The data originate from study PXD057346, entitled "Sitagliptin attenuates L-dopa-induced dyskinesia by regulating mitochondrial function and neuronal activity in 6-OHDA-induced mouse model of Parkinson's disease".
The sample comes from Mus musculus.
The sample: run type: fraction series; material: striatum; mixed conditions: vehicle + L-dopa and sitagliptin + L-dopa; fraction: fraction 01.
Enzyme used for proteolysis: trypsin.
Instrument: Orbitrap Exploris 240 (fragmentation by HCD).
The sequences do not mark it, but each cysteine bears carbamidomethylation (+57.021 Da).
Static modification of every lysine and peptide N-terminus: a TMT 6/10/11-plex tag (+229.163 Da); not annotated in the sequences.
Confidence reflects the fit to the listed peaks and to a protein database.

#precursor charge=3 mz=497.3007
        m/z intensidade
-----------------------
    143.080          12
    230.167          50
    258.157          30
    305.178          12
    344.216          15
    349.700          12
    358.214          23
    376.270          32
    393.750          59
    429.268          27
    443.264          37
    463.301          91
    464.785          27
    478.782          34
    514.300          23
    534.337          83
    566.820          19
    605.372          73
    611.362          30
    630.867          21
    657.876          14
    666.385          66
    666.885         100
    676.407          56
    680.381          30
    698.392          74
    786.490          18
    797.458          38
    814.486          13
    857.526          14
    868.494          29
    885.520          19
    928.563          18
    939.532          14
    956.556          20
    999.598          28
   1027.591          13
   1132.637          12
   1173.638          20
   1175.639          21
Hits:
- ERISVAAASK (confidence 0.99)
Bond coverage: 7 of 9
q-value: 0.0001
Observed mass: 1488.880 Da
Peak identities:
int AA: 143.080
intact tag: 230.167
b2++: 258.157
b4-NH3++: 349.700
b4++: 358.214
y1+: 376.270
b6++: 443.264
y2+: 463.301
b7++: 478.782
b8++: 514.300
y3+: 534.337
y4+: 605.372
b3-NH3+: 611.362
y5+: 676.407
b4-NH3+: 698.392
a5+: 786.490
b5-NH3+: 797.458
b5+: 814.486
a6+: 857.526
b6-NH3+: 868.494
b6+: 885.520
a7+: 928.563
b7-NH3+: 939.532
b7+: 956.556
a8+: 999.598
b8+: 1027.591